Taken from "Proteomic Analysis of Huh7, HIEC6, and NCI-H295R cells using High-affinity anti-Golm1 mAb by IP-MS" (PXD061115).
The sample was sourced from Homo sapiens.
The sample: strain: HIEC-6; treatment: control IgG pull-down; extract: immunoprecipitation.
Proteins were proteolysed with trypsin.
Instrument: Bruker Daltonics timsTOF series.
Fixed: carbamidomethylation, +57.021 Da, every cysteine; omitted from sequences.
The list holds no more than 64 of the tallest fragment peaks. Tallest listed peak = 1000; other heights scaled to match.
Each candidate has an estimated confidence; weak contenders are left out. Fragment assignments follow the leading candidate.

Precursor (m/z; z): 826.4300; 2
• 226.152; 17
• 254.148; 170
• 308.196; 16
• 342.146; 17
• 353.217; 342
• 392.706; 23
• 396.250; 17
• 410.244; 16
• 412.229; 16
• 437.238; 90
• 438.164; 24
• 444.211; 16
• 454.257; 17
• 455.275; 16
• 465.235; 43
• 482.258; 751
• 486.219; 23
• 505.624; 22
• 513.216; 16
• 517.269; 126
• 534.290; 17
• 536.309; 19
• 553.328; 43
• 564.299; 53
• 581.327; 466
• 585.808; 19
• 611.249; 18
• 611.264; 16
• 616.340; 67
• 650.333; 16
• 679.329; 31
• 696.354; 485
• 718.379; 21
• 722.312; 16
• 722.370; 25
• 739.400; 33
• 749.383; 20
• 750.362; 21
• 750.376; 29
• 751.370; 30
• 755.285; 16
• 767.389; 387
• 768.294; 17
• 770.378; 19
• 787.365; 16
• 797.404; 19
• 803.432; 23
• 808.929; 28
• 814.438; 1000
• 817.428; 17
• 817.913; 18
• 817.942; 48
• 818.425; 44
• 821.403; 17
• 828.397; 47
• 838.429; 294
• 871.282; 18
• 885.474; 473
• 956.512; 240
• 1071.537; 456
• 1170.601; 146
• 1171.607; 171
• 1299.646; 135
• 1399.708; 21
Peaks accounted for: 517.269: y4, 616.340: y5 +V, 814.438: y7 +PT, 885.474: y8 +A, 956.512: y9 +A, 1071.537: y10 +D, 1170.601: y11 +V, 585.808: y11^2, 1299.646: y12 +E, 650.333: y12^2, 254.148: b2 +[Delta:H(2)C(2)]-LN, 353.217: b3 +V, 482.258: b4 +E, 581.327: b5 +V, 696.354: b6 +D, 767.389: b7 +A, 838.429: b8 +A, 797.404: y7-NH3, 465.235: b4-NH3, 564.299: b5-NH3, 679.329: b6-NH3, 749.383: b7-H2O, 750.362: b7-NH3, 821.403: b8-NH3, 226.152: a2, 553.328: a5, 739.400: a7, 817.428: p-H2O^2, 817.913: p-NH3^2, 1171.607: y11 13C
Ranked matches:
* [Delta:H(2)C(2)]-LNVEVDAAPTVDLNR | highly likely, 85%
Modified residues: an acetaldehyde adduct on the N-terminus; Theoretical neutral mass: 1650.8577 Da; Mass error: -7.4 ppm; Explained intensity: 88%; Backbone bonds with an ion: 9 of 14; Taxon: Homo sapiens; Residues whose order the peaks leave open: L1-N2, P9-T10, D12-R15